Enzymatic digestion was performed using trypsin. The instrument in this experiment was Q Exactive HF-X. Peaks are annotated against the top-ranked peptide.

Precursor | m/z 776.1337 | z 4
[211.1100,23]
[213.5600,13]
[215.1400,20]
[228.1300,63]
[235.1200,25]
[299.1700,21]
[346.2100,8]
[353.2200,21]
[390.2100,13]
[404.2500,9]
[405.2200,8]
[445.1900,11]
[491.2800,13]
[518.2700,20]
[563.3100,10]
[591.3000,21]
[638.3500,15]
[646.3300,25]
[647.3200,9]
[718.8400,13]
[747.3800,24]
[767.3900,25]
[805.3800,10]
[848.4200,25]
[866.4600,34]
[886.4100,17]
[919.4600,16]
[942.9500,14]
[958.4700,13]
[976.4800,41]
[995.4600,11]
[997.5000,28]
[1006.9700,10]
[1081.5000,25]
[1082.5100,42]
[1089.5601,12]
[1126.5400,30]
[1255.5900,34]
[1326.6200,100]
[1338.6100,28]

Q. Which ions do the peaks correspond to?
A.
  299.17 int(QIG)
  390.21 y3
  405.22 b4
  518.27 y4
  563.31 a5
  591.30 b5
  646.33 y5
  747.38 y6
  805.38 y20³⁺
  848.42 y7
  886.41 b14²⁺
  919.46 y8
  942.95 b15²⁺
  958.47 y9-H2O
  976.48 y9
  1006.97 b16²⁺
  1089.56 y10

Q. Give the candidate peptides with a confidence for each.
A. {"GLPHWPQYDQKEEYLQIGATTQQSQR": 0.99}

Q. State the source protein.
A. Liver carboxylesterase B-1 (Q63010), residues 511 to 536 (not unique: other genes encoding it, 1).

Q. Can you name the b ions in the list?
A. b4, b5, b14, b15 and b16.

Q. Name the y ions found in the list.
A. y3, y4, y5, y6, y7, y8, y9, y10 and y20.